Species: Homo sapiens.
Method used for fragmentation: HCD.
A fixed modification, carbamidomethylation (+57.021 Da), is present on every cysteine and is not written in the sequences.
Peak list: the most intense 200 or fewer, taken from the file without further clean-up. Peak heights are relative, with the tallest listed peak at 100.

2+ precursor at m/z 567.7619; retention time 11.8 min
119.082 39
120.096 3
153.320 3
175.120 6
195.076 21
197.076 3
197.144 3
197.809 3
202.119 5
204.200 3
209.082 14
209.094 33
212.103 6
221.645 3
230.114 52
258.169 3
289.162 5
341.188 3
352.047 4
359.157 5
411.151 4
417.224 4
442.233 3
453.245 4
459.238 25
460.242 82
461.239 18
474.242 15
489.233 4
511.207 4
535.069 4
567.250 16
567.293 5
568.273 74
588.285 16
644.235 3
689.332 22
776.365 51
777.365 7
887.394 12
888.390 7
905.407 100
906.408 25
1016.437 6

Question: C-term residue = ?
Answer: Arginine (R).

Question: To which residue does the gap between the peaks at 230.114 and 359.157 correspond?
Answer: gap=129.043; residue=glutamate (E); residue mass=129.043

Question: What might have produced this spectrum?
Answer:
  TQESTNGQNR (99%)

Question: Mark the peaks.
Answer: y1 = 175.120; y2 = 289.162; y3 = 417.224; y4 = 474.242; y5 = 588.285; y6 = 689.332; y7 = 776.365; y8 = 905.407; b2 = 230.114; b3 = 359.157; y8-18 = 887.394; y9-17 = 1016.437; b2-18 = 212.103; a2 = 202.119; y7 M+1 = 777.365; y8-18 M+1 = 888.390; y8 M+1 = 906.408

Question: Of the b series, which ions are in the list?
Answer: b2 and b3.